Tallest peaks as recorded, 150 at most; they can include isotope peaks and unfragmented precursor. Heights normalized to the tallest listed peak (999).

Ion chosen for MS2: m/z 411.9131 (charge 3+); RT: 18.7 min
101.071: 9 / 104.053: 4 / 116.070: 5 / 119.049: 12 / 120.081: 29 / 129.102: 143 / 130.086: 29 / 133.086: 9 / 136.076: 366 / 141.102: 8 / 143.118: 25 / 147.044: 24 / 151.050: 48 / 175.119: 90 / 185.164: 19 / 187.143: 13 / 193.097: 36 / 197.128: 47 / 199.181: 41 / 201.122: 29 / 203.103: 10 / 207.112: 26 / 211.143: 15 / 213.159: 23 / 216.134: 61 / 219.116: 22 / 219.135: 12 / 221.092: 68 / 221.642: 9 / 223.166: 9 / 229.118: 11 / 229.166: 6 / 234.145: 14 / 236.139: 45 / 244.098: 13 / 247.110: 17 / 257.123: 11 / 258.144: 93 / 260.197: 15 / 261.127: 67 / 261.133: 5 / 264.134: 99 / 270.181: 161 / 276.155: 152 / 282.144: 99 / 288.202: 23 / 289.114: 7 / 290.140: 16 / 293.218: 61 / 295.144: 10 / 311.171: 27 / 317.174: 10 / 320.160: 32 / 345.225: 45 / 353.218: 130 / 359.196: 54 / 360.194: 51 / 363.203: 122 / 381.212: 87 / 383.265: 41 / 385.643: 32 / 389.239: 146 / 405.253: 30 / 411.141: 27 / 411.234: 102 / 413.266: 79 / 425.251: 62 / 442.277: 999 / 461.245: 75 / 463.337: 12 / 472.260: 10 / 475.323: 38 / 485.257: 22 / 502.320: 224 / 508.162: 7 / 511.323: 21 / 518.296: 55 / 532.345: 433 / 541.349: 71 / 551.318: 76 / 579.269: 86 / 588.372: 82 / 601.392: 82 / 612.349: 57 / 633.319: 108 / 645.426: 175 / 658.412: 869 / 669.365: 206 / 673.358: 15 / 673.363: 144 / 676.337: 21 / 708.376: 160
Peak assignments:
- 101.071: Q immonium
- 104.053: M immonium
- 129.102: y1-H2O
- 130.086: y1-NH3
- 197.128: b2-CH4SO
- 261.127: b2
- 360.194: b3
- 461.245: b4
- 475.323: y4
- 532.345: y5
- 645.426: y6
Best match: LM(+15.99)VTQLGLSKK - 0.90
Precursor mass error: +1.0 ppm; Protein: AAA+ ATPase domain-containing protein (CHLRE_12g485800v5, A8IL08); Taxon: Chlamydomonas reinhardtii; Observed mass: 1232.717 Da; Residues the ladder does not order: L1-M2, L8-K11

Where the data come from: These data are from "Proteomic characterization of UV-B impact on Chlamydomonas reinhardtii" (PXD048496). The material is from Chlamydomonas reinhardtii. Conditions of this sample: material: cells, membrane-enriched pellet; treatment: control (UV-B blocked); time: 16 h; medium: High Salt Medium. Proteins were subjected to digestion with trypsin. Mass spectrometer used: Q Exactive HF.